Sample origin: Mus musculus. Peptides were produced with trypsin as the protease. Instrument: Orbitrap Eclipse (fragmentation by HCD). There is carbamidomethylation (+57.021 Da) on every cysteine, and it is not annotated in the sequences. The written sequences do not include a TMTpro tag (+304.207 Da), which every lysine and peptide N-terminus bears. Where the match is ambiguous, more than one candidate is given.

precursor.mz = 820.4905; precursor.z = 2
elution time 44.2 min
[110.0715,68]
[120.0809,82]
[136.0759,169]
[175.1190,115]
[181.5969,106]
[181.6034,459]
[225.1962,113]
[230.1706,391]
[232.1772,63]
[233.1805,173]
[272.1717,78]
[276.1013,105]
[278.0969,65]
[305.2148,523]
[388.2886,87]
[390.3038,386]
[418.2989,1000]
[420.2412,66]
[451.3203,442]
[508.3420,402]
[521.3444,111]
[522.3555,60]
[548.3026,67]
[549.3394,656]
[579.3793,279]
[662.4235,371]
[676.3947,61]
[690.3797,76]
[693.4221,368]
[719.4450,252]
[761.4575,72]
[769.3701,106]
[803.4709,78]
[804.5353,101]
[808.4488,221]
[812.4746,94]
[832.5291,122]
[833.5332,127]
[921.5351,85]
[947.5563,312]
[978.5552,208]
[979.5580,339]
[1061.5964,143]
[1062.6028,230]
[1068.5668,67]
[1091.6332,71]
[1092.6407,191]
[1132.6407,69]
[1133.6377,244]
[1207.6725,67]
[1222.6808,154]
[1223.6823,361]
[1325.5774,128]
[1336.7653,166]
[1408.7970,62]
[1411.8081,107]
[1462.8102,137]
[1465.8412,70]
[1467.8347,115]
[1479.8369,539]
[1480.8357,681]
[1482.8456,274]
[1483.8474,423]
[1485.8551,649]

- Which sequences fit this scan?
  LMLGLDNAGK 99%

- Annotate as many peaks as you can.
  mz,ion
305.2148,intact tag
390.3038,a1
418.2989,b1
451.3203,y1
508.3420,y2
521.3444,a2
549.3394,b2
579.3793,y3
662.4235,b3
676.3947,y4-17
693.4221,y4
719.4450,b4
804.5353,a5
808.4488,y5
832.5291,b5
833.5332,b5 isotope
921.5351,y6
947.5563,b6
978.5552,y7
1061.5964,b7
1091.6332,y8
1132.6407,b8
1222.6808,y9

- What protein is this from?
  ADP-ribosylation factor-like protein 2 (Arl2, Q9D0J4), residues 20 to 29.

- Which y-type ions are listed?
  y1, y2, y3, y4, y5, y6, y7, y8 and y9.

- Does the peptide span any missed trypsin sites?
  No missed sites.